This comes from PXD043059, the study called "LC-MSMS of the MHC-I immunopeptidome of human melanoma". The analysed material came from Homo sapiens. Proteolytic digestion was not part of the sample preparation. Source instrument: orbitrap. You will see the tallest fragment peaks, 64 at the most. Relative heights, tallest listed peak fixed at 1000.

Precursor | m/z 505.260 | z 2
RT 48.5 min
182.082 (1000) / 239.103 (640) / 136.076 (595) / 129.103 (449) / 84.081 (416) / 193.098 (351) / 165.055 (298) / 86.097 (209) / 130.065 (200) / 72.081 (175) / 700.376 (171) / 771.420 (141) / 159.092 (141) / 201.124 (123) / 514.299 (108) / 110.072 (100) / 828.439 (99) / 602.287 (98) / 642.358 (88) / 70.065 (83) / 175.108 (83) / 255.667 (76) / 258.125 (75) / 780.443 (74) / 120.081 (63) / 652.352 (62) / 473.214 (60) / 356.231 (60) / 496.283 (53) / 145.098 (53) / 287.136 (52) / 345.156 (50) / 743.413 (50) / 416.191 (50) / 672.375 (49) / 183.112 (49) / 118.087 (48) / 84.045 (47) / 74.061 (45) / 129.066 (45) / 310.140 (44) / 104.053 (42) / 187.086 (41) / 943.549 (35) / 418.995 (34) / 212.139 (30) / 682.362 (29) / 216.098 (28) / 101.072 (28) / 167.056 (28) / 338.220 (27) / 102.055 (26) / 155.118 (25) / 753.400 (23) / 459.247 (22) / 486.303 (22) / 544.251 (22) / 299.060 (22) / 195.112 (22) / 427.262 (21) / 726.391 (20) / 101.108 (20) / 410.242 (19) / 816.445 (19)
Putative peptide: KVQSAWAGY [98%]
Theoretical neutral mass: 1008.5029 Da
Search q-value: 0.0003
Protein: FAD-dependent oxidoreductase domain-containing protein 1 (FOXRED1, Q96CU9)
Location: 402-410
Taxon: Homo sapiens
Observed mass: 1008.505 Da
Order taken from the database: K1-Q3, S4-A5
Annotated peaks:
V immonium: 72.081
Q-NH3 immonium: 84.045
K-NH3 immonium: 84.081
Q immonium: 101.072
a1: 101.108
internal-AG: 129.066
Y immonium: 136.076
W immonium: 159.092
y1: 182.082
internal-QS: 216.098
y2: 239.103
internal-AW: 258.125
internal-QSA: 287.136
y3: 310.140
b3-H2O: 338.220
internal-SAW: 345.156
b3: 356.231
internal-SAWA: 416.191
internal-QSAW: 473.214
a5: 486.303
b5-H2O: 496.283
b5: 514.299
b6-H2O: 682.362
b6: 700.376
b7-H2O: 753.400
b7: 771.420
b8: 828.439